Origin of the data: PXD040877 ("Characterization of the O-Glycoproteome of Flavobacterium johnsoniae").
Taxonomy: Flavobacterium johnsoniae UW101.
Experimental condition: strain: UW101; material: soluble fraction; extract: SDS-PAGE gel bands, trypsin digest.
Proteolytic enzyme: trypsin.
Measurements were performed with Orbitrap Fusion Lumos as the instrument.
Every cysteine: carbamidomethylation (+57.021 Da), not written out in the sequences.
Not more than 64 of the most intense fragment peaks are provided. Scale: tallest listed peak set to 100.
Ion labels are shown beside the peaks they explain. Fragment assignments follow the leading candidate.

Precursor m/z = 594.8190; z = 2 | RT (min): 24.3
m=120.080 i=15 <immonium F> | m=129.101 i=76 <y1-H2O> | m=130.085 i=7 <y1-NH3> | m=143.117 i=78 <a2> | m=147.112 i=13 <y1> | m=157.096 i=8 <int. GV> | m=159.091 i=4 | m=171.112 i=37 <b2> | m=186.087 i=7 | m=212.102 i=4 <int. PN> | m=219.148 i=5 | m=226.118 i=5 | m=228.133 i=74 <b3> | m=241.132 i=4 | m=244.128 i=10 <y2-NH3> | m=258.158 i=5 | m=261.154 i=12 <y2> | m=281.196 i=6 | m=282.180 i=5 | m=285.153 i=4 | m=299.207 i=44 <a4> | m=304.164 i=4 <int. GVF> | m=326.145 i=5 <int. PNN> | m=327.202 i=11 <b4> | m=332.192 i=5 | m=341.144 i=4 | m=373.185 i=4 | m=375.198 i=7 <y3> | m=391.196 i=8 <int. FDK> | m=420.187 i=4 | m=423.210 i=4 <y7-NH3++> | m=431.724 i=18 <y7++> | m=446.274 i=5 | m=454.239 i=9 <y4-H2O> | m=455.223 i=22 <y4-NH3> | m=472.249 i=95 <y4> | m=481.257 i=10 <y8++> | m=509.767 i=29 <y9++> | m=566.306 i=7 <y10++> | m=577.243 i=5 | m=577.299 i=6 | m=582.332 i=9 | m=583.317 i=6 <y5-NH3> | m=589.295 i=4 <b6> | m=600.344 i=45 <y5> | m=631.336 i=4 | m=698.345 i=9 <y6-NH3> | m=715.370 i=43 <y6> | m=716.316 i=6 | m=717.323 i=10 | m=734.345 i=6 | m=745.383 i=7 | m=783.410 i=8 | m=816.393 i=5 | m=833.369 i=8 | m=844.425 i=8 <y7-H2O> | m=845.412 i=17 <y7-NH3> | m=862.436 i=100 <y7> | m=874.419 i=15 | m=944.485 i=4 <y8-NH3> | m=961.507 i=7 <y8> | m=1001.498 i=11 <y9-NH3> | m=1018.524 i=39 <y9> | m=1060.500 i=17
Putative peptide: GLGVFDKPNNK, near certain
Theoretical neutral mass: 1187.6299 Da
Error: -5.4 ppm
Matched intensity: 84%
Backbone bonds with an ion: 10 of 10
From protein: histidine kinase (Fjoh_3862, A5FD45)
Protein positions: 333-343